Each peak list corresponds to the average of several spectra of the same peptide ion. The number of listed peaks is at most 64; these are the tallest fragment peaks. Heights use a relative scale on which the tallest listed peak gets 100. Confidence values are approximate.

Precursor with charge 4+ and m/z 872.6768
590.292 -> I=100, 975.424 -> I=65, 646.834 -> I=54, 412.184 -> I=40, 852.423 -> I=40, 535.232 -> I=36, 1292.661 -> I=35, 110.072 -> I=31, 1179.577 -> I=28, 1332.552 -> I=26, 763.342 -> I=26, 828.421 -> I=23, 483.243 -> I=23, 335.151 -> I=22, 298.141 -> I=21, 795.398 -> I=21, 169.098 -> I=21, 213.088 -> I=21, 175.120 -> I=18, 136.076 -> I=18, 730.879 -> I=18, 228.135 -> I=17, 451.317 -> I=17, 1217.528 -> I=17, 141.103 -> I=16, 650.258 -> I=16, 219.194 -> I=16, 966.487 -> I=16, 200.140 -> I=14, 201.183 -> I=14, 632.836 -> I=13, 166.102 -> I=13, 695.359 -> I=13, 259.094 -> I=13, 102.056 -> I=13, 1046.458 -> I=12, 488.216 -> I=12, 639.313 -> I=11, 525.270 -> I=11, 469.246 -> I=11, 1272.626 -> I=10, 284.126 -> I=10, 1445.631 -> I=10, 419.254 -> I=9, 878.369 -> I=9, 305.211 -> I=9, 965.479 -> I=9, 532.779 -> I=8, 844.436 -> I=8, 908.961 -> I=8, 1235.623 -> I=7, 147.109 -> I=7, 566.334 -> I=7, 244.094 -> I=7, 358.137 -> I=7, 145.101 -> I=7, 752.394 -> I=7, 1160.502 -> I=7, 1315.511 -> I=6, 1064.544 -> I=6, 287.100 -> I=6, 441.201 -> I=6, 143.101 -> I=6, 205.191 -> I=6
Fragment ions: y1 +R 175.120; y2 +C[+57.0215] 335.151; y4 +AE 535.232; y5 +D 650.258; y6 +I 763.342; y7 +D 878.369; y8 +P 975.424; y8^2+ 488.216; y9 +A 1046.458; y10 +N 1160.502; y11 +G 1217.528; b1 +[+304.2054]-N 419.254; b4 +FFD 828.421; b5 +H 965.479; b5^2+ 483.243; b6 +V 1064.544; b6^2+ 532.779; b7 +D 1179.577; b7^2+ 590.292; b8 +I 1292.661; b8^2+ 646.834; b9^2+ +P 695.359; b10^2+ +A 730.879; b11^2+ +E 795.398; b12^2+ +N 852.423; b13^2+ +I 908.961; PA-CO internal 141.103; PA internal 169.098; NI-CO internal 200.140; PD internal 213.088; NI internal 228.135; EN internal 244.094; APD internal 284.126; PAE internal 298.141; PAEN internal 412.184; PDID internal 441.201; PAENI internal 525.270; PAENIN internal 639.313; imm E 102.056; imm H 110.072; whole tag 305.211
Matches:
- [+304.2054]-NFFDHVDIPAENINLLNGNAPDIDAEC[+57.0215]R [99%]
Modifications: an iTRAQ 8-plex tag on the N-terminus and carbamidomethylation on C27 | Calculated monoisotopic mass: 3486.6781 Da | Share of listed intensity explained: 78% | Protein match: Glucosamine-6-phosphate deaminase (nagB, P0A759) | Order taken from the database: F2-D4, N14-N17, A25-E26

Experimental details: Species of origin: Escherichia coli. Fragmentation | HCD.